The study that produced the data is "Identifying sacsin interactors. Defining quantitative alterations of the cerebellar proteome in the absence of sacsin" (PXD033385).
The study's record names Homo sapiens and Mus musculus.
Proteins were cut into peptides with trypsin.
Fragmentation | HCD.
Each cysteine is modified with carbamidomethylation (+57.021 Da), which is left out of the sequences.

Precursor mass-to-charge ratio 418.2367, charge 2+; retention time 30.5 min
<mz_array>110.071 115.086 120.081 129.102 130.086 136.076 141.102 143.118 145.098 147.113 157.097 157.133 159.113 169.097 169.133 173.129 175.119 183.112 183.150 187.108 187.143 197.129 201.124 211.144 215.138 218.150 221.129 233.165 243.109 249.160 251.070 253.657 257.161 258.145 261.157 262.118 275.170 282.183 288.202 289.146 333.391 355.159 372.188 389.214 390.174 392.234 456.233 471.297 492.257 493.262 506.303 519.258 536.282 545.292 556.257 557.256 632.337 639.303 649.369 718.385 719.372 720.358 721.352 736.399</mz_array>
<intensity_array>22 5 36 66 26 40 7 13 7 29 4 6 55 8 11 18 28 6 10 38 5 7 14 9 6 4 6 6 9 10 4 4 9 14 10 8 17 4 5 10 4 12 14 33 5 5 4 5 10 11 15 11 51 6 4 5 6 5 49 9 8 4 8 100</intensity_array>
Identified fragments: {"y1 +K": 147.113, "y2 +Q": 275.170, "y3 +N": 389.214, "y4 +F": 536.282, "y5 +L": 649.369, "y6 +S": 736.399, "b2 +VS": 187.108, "y1-H2O": 129.102, "y1-NH3": 130.086, "y2-H2O": 257.161, "y2-NH3": 258.145, "y3-NH3": 372.188, "y4-NH3": 519.258, "y5-NH3": 632.337, "y6-H2O": 718.385, "y6-NH3": 719.372, "b2-H2O": 169.097, "b3-H2O": 282.183, "a2": 159.113, "int SL-CO": 173.129, "int SL-H2O": 183.112, "int SL": 201.124, "int LF-CO": 233.165, "int NQ": 243.109, "int LF": 261.157, "int FN": 262.118, "int FNQ": 390.174, "immonium F": 120.081}
Hits:
1. VSLFNQK (confidence 99%)
Formula: C38H62N10O11
Calculated monoisotopic mass: 834.4600 Da
Bonds covered: 6 of 6
Neutral mass: 834.459 Da